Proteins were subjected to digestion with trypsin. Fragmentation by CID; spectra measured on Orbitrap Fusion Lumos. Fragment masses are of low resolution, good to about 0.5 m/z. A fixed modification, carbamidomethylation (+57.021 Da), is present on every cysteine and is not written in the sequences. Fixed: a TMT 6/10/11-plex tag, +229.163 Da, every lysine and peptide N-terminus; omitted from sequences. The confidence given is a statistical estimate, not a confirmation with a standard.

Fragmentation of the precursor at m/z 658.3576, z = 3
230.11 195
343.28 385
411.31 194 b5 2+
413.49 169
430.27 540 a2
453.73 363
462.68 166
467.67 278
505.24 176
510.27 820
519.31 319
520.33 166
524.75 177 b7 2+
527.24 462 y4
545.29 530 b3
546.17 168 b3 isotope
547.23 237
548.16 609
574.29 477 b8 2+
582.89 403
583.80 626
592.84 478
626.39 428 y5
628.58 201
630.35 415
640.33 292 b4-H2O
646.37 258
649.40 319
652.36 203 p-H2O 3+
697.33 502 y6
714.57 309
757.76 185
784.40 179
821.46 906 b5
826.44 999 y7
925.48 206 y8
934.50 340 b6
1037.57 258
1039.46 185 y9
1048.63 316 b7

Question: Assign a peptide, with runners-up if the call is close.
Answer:
  VESIYLNVEAVNTHR (almost certain)

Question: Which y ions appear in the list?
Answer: y4, y5, y6, y7, y8 and y9.

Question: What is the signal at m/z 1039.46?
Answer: m/z 1039.46 corresponds to y9, i.e. the last 9 residues (NVEAVNTHR), charge 1+.

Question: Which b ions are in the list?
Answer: b3, b5, b6, b7 and b8.